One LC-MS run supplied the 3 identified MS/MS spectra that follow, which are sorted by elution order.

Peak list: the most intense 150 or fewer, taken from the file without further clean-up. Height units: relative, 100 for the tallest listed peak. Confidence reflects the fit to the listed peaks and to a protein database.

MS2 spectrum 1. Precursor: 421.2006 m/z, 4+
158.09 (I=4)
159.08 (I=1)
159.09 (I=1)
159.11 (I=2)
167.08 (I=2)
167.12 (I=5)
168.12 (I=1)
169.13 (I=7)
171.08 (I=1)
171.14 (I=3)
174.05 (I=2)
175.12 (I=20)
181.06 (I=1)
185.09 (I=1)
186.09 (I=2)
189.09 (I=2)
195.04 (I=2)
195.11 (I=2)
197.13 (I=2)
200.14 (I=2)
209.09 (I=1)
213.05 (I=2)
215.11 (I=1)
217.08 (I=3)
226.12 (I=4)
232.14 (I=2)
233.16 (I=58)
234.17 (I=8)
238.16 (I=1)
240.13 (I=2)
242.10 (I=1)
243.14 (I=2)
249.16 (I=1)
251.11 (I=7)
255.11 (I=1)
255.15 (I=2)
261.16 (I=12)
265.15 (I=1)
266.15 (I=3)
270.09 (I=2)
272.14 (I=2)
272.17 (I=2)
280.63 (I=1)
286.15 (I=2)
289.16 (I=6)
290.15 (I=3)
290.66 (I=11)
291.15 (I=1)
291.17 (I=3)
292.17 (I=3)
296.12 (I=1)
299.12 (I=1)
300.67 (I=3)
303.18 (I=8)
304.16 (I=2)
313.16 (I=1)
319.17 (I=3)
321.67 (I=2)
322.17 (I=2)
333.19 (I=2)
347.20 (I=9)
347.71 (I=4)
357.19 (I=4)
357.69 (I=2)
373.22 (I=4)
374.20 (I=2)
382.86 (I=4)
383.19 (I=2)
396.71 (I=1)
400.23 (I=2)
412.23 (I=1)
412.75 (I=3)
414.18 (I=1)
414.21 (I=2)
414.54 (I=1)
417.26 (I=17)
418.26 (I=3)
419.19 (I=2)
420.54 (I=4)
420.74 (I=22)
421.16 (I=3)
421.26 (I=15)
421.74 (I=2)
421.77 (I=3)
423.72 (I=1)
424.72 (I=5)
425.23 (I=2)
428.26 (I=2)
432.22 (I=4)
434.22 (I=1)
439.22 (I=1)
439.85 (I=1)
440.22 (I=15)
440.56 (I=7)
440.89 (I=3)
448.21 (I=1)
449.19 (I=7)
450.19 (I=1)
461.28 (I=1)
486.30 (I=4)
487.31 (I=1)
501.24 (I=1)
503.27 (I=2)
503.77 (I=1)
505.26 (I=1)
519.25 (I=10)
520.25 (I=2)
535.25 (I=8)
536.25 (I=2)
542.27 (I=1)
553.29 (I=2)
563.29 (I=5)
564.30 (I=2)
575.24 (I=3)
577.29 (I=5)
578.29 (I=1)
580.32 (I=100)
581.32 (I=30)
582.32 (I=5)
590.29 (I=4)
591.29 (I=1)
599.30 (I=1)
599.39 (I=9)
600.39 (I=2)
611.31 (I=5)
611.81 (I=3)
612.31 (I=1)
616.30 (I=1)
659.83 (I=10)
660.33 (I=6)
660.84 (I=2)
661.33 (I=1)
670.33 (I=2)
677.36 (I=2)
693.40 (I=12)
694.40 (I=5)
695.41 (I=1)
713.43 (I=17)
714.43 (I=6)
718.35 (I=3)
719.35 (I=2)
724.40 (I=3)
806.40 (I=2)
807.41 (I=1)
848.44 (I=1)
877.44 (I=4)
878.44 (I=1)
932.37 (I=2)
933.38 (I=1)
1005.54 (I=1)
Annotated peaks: y1+ (175.12), y12+++ (440.22), y12++ (659.83), y12+++ isotope (440.56), y12++ isotope (660.33), y11++ (611.31), y1-NH3+ (158.09), y8+ (877.44), y12+++ 2nd isotope (440.89), b3-H3PO4+ (266.15), y11++ isotope (611.81), y3+ (333.19), y12++ 2nd isotope (660.84), y6+ (677.36), y7+ (806.40), b2-H3PO4+ (167.08), y9++ (503.27), y9++ isotope (503.77), precursor-H3PO4++++ (396.71), y9+ (1005.54), y8+ isotope (878.44), y11++ 2nd isotope (612.31), y8++ (439.22), y4+ (461.28), y7+ isotope (807.41)
Ranked matches:
* S[+79.9663]PVPSEKAESEKSAR 90%
Theoretical neutral mass: 1680.7720 Da; Precursor mass error: +0.8 ppm; Observed mass: 1680.773 Da

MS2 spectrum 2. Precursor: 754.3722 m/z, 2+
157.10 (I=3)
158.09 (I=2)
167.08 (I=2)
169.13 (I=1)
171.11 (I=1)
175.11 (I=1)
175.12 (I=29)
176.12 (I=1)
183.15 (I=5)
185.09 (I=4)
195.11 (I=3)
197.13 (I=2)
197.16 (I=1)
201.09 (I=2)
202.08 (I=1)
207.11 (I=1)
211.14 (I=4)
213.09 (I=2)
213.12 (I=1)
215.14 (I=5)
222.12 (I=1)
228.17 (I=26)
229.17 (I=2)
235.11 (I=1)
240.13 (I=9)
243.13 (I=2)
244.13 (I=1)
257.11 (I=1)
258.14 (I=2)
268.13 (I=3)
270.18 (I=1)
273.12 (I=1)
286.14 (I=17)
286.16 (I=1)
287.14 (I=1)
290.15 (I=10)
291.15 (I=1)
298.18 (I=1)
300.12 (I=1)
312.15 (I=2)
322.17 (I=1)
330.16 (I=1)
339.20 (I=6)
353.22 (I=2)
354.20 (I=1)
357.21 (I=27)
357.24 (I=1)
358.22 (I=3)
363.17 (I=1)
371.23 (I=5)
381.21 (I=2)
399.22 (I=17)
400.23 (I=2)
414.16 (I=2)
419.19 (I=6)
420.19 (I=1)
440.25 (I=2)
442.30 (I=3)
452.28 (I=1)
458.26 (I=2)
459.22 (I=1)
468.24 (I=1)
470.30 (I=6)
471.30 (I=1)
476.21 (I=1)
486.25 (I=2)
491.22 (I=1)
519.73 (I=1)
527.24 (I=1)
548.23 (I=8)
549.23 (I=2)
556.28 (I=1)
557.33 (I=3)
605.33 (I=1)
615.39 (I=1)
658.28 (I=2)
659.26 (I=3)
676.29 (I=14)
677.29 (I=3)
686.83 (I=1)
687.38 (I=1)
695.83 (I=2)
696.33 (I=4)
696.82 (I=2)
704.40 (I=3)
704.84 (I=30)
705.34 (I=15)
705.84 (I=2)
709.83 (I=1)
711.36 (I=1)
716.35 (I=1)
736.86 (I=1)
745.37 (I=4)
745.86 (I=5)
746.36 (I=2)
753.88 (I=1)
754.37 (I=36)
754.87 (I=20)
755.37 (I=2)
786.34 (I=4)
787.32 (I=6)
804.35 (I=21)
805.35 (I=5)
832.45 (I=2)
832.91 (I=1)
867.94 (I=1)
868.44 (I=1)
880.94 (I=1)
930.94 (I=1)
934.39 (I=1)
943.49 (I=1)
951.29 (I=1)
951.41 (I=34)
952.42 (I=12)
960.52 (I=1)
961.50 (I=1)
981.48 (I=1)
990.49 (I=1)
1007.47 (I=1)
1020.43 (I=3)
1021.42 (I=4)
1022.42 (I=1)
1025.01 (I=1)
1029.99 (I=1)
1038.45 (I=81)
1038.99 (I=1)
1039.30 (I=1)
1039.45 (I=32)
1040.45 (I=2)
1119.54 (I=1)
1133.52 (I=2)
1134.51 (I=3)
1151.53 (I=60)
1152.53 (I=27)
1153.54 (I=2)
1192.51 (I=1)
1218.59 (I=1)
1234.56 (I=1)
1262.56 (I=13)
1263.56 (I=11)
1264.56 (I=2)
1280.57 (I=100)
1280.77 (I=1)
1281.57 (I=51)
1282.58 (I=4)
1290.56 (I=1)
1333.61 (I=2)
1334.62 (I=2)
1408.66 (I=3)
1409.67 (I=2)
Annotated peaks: y10+ (1280.57), y8+ (1038.45), y9+ (1151.53), y10+ isotope (1281.57), precursor++ (754.37), y7+ (951.41), y8+ isotope (1039.45), y11++ (704.84), y1+ (175.12), y9+ isotope (1152.53), b3+ (357.21), b2+ (228.17), y6+ (804.35), precursor++ isotope (754.87), y11++ isotope (705.34), y5+ (676.29), y10-H2O+ (1262.56), y7+ isotope (952.42), y10-H2O+ isotope (1263.56), y2+ (290.15), KE-H2O internal (240.13), y4+ (548.23), y3+ (419.19), b3-H2O+ (339.20), y6-NH3+ (787.32), b4+ (470.30), y6+ isotope (805.35), KEL internal (371.23), EL-CO internal (215.14), precursor-NH3++ (745.86), precursor-H2O++ (745.37), y11-NH3++ (696.33), y6-H2O+ (786.34), b2-NH3+ (211.14), y8-NH3+ (1021.42), y10+ 2nd isotope (1282.58), b3+ isotope (358.22), b5+ (557.33), y5+ isotope (677.29), y9-NH3+ (1134.51), b6+ (704.40), y8-H2O+ (1020.43), y5-NH3+ (659.26), a4+ (442.30), y11+ (1408.66), y10-H2O+ 2nd isotope (1264.56), KEL-H2O internal (353.22), KE internal (258.14), y8+ 2nd isotope (1040.45), y9-H2O+ (1133.52), b2+ isotope (229.17), b11+ (1333.61), b7+ (832.45), y9+ 2nd isotope (1153.54), ELS-H2O internal (312.15), precursor++ 2nd isotope (755.37), y11-H2O++ (695.83), y5-H2O+ (658.28), EL internal (243.13), y4+ isotope (549.23), precursor-NH3++ isotope (746.36), y11++ 2nd isotope (705.84), y11+ isotope (1409.67), y11-NH3++ isotope (696.82), y1-NH3+ (158.09), KELS internal (458.26), b11+ isotope (1334.62), ELS internal (330.16), y8-NH3+ isotope (1022.42), y7-NH3+ (934.39), b10+ (1218.59), SF-CO internal (207.11), y2-NH3+ (273.12), y3+ isotope (420.19), b8-NH3+ (943.49), b8+ (960.52), b4-H2O+ (452.28), SF internal (235.11), y1+ isotope (176.12), b4+ isotope (471.30), SFQ internal (363.17), SFQQ internal (491.22), y7++ (476.21), y2+ isotope (291.15), y8++ (519.73)
Ranked matches:
* VKELSFQQEEDR 99%
Theoretical neutral mass: 1506.7314 Da; Precursor mass error: -1.1 ppm; Observed mass: 1506.730 Da

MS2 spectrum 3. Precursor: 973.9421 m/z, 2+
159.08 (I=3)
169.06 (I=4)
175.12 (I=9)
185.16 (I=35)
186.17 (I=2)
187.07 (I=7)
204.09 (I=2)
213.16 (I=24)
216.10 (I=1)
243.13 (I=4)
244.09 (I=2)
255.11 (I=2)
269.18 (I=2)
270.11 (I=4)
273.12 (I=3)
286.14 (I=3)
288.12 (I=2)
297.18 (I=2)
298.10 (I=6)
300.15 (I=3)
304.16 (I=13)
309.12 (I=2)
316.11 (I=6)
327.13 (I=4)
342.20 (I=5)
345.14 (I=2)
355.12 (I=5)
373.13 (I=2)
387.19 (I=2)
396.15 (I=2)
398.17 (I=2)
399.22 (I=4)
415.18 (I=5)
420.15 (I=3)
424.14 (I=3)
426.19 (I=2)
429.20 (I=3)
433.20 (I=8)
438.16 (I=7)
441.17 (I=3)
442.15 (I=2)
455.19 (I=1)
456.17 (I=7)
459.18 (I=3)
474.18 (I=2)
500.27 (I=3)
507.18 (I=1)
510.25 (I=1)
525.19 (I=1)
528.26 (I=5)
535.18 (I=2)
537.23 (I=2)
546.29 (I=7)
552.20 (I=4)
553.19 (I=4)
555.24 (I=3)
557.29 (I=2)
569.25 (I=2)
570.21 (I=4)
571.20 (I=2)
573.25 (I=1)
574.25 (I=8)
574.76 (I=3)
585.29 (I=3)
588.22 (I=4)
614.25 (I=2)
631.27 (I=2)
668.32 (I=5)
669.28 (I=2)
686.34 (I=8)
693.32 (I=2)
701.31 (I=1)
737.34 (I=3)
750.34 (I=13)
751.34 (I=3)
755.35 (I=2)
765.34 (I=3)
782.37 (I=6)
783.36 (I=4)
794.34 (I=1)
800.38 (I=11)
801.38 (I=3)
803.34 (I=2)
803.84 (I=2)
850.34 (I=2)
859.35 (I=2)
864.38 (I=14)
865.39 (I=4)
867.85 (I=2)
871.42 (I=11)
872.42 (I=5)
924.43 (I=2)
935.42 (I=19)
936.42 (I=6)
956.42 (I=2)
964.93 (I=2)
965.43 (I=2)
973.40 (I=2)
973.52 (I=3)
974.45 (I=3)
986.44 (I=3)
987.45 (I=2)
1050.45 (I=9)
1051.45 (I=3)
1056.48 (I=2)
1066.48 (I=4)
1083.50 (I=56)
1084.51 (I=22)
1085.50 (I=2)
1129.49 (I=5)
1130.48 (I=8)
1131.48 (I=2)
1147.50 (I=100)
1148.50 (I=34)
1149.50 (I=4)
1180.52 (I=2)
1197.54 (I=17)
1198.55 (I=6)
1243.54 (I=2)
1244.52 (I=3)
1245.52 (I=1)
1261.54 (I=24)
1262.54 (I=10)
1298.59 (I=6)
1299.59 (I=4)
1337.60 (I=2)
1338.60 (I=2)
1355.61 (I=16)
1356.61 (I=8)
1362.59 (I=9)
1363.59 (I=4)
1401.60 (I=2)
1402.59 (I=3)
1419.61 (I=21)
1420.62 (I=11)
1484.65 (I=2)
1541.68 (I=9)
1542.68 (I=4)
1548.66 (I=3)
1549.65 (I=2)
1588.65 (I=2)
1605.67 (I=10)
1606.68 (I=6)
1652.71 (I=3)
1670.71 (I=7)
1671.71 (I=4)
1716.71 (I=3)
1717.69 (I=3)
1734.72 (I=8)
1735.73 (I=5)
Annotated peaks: y10+ (1147.50), y10-CH4SO+ (1083.50), a2+ (185.16), y10+ isotope (1148.50), b2+ (213.16), y11+ (1261.54), y10-CH4SO+ isotope (1084.51), y13+ (1419.61), y8+ (935.42), b12+ (1197.54), y13-CH4SO+ (1355.61), y7+ (864.38), y2+ (304.16), y6+ (750.34), y13+ isotope (1420.62), y8-CH4SO+ (871.42), b8+ (800.38), y11+ isotope (1262.54), y15+ (1605.67), y1+ (175.12), y12+ (1362.59), y15-CH4SO+ (1541.68), y9+ (1050.45), y16+ (1734.72), y10++ (574.25), y3+ (433.20), y13-CH4SO+ isotope (1356.61), y6-CH4SO+ (686.34), y10-NH3+ (1130.48), EG internal (187.07), y16-CH4SO+ (1670.71), y4+ (546.29), b8-H2O+ (782.37), EGE-H2O internal (298.10), b12+ isotope (1198.55), EGE internal (316.11), y12-CH4SO+ (1298.59), y8+ isotope (936.42), y15+ isotope (1606.68), b7-H2O+ (668.32), b5+ (528.26), y16+ isotope (1735.73), b3+ (342.20), y10-H2O+ (1129.49), y8-CH4SO+ isotope (872.42), b4+ (399.22), y12+ isotope (1363.59), IE internal (243.13), y10+ 2nd isotope (1149.50), EGT-H2O internal (270.11), y15-CH4SO+ isotope (1542.68), EG-H2O internal (169.06), y7+ isotope (865.39), y16-CH4SO+ isotope (1671.71), y12-CH4SO+ isotope (1299.59), NPD internal (327.13), y6+ isotope (751.34), y9-CH4SO+ (986.44), b8+ isotope (801.38), a5+ (500.27), y11-NH3+ (1244.52), y9+ isotope (1051.45), y10++ isotope (574.76), y14+ (1548.66), y13-NH3+ (1402.59), GTN internal (273.12), IEGE internal (429.20), IEG internal (300.15), y16-NH3+ (1717.69), y16-H2O+ (1716.71), GT internal (159.08), b6+ (585.29), b14+ (1401.60), GEG internal (244.09), NPDA internal (398.17), y5+ (693.32), y15++ isotope (803.84), y14-CH4SO+ (1484.65), y10-CH4SO+ 2nd isotope (1085.50), y9-CH4SO+ isotope (987.45), EGEG internal (373.13), a6+ (557.29), GTN-H2O internal (255.11), a2+ isotope (186.17), y10-NH3+ isotope (1131.48), precursor-H2O++ isotope (965.43), y14+ isotope (1549.65), GEGT internal (345.14), y16-NH3++ (859.35), y15-NH3+ (1588.65), precursor-H2O++ (964.93), y16++ (867.85), y11-H2O+ (1243.54), y15++ (803.34), EGT internal (288.12), y11++ (631.27), PDANG internal (455.19), TN internal (216.10), b5-H2O+ (510.25), y15-H2O++ (794.34), y11-NH3+ isotope (1245.52), y13-H2O++ (701.31)
Ranked matches:
* VIEGEGTNPDANGM[+15.9949]LEER 99%
Theoretical neutral mass: 1945.8687 Da; Precursor mass error: +0.5 ppm; Observed mass: 1945.870 Da

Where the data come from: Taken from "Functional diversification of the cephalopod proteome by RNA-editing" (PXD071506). Species in the dataset: Homo sapiens and Doryteuthis pealeii. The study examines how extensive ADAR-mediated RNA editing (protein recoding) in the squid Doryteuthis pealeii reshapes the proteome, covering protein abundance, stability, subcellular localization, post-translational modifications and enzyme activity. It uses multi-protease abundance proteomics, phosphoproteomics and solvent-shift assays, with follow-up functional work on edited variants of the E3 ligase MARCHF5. The protein sample was treated with trypsin for digestion. MS2 spectra: HCD, acquired on Orbitrap Exploris 480.